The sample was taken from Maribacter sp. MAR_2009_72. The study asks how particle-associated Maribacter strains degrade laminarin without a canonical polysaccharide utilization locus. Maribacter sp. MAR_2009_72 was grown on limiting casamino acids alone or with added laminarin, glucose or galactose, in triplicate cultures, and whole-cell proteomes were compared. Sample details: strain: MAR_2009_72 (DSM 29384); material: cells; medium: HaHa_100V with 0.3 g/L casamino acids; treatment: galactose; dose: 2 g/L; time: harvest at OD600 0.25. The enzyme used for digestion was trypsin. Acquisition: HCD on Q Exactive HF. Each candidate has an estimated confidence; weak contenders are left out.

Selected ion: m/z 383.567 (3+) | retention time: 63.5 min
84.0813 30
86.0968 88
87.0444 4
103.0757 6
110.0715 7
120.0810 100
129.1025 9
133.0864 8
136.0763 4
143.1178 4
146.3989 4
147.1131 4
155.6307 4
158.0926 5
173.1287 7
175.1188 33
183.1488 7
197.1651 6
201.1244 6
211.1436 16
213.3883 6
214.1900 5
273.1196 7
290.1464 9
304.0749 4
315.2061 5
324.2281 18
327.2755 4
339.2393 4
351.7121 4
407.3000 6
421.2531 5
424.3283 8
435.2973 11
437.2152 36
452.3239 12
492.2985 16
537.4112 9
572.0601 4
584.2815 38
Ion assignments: y1 at 175.1188 | y2 at 290.1464 | y3 at 437.2152 | y4 at 584.2815 | b3 at 339.2393 | b4 at 452.3239 | y1-NH3 at 158.0926 | y2-NH3 at 273.1196 | b4-NH3 at 435.2973 | a2 at 214.1900 | a4 at 424.3283 | internal IP-CO at 183.1488 | internal IP at 211.1436 | internal IPL at 324.2281 | Imm-K-NH3 at 84.0813 | Imm-L/I at 86.0968 | Imm-F at 120.0810
Suggested sequence: KIPLLFFDR, probability 0.99
PTMs: none; Explained intensity: 76%; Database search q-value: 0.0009; Order not shown by the fragments: K1-P3